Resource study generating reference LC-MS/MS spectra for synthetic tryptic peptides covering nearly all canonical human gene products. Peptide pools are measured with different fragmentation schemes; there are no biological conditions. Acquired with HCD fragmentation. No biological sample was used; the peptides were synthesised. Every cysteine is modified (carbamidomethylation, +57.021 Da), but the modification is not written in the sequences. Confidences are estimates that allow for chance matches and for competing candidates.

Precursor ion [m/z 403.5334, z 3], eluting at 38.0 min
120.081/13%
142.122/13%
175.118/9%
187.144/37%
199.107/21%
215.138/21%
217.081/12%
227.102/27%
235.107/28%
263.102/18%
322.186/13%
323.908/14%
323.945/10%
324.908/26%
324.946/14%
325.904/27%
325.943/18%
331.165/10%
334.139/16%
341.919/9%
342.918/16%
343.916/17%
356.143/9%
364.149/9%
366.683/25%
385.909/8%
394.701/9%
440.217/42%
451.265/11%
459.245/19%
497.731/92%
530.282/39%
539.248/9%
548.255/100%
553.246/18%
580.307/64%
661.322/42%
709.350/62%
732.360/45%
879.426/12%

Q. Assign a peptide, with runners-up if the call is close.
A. LTDFAMAHFR - confident

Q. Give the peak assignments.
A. 120.081 (immonium F), 175.118 (y1), 187.144 (a2), 215.138 (b2), 217.081 (int TD), 235.107 (int DF-CO), 263.102 (int DF), 322.186 (y2), 331.165 (y5++), 334.139 (int DFA), 364.149 (int TDF), 366.683 (y6++), 440.217 (y7++), 459.245 (y3), 497.731 (y8++), 530.282 (y4), 539.248 (y9-H2O++), 548.255 (y9++), 661.322 (y5), 732.360 (y6), 879.426 (y7)

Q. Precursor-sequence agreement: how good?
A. Theoretical m/z 403.5342; mass error -2.0 ppm.

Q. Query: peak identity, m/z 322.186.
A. The peak at m/z 322.186 comes from y2, that is, the last 2 residues (FR), charge 1+.

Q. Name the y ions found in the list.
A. y1, y2, y3, y4, y5, y6, y7, y8 and y9.

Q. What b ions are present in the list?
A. b2.